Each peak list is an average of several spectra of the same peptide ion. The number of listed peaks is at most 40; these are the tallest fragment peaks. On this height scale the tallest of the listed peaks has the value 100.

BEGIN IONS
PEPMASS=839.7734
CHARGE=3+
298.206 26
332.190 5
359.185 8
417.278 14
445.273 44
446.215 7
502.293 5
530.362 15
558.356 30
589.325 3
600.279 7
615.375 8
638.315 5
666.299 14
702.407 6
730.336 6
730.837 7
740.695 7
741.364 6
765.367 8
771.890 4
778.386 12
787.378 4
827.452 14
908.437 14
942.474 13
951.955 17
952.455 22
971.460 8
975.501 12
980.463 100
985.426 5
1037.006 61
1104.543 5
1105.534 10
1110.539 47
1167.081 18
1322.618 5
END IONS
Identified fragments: 359.185 is y3; 446.215 is y4; 666.299 is y6; 765.367 is y7; 975.501 is y9; 1104.543 is y10; 1322.618 is y12; 730.336 is y13 2+; 908.437 is y17 2+; 951.955 is y18 2+; 980.463 is y19 2+; 1037.006 is y20 2+; 1110.539 is y21 2+; 740.695 is y21 3+; 1167.081 is y22 2+; 778.386 is y22 3+; 298.206 is b3; 445.273 is b4; 558.356 is b5; 615.375 is b6; 702.407 is b7; 771.890 is b15 2+; 971.460 is y19-H2O 2+; 589.325 is b12-H2O 2+; 417.278 is a4; 530.362 is a5; 730.837 is y13 2+ M+1; 952.455 is y18 2+ M+1
Proposed peptide: ALLFLGSGSVIHSMEPLVGYSPDK (prob. 99%)
Mods: none
Elemental formula: C115H181N27O34S
Theoretical neutral mass: 2516.2985 Da
Share of listed intensity explained: 88%
Bonds covered: 14 of 23
Source protein: NAD(P)H-quinone oxidoreductase subunit 5, chloroplastic (ndhF, P46620)
Protein's organism: Zea mays

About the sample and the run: In terms of species, the sample is from Zea mays. Fragmentation technique: CID.